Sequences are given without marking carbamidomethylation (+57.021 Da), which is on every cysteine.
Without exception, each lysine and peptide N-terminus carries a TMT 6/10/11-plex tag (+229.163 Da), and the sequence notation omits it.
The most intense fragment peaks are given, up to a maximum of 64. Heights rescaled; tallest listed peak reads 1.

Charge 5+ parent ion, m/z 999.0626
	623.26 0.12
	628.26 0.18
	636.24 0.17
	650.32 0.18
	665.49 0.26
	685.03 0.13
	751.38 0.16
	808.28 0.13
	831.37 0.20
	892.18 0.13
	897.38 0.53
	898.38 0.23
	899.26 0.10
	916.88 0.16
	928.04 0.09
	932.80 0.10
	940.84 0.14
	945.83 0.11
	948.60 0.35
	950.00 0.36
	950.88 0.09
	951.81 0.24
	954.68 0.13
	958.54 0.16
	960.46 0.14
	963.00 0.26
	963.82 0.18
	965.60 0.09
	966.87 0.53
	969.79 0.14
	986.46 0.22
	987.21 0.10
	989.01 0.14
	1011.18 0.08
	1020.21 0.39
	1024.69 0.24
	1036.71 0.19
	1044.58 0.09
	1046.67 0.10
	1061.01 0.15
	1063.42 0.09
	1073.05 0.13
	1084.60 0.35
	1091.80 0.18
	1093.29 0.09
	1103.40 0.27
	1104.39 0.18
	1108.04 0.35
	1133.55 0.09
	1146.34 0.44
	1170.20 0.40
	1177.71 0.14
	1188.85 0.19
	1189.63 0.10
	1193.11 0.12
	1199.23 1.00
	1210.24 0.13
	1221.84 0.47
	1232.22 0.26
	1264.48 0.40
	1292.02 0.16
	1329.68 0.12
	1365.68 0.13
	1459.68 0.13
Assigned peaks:
628.26,y6
897.38,y9 +PGD
1329.68,y13
940.84,y25^3+
1108.04,y30^3+
1146.34,y31^3+ +D
1264.48,y35^3+
623.26,b3 +TYE
751.38,b4 +Q
808.28,b5 +G
1020.21,b7 +PD
950.00,b24^3+
1103.40,b8-98
989.01,b17-98^2+
1170.20,b20^2+ or y32^3+
898.38,y9 isotope
1104.39,b8-98 isotope
Likeliest peptide: TYEQGPDT(ph)PVSADAPVHPPALEQHPYEHCEPSTM(ox)PGDLGLGLR (0.70); TYEQGPDTPVS(ph)ADAPVHPPALEQHPYEHCEPSTM(ox)PGDLGLGLR (0.25)
Protein match: AMP deaminase 2 (AMPD2, Q01433); Organism: Homo sapiens; Observed mass: 4990.277 Da

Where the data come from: The sample is from Homo sapiens. The instrument was Orbitrap Fusion. Fragment m/z values are accurate only to about 0.5.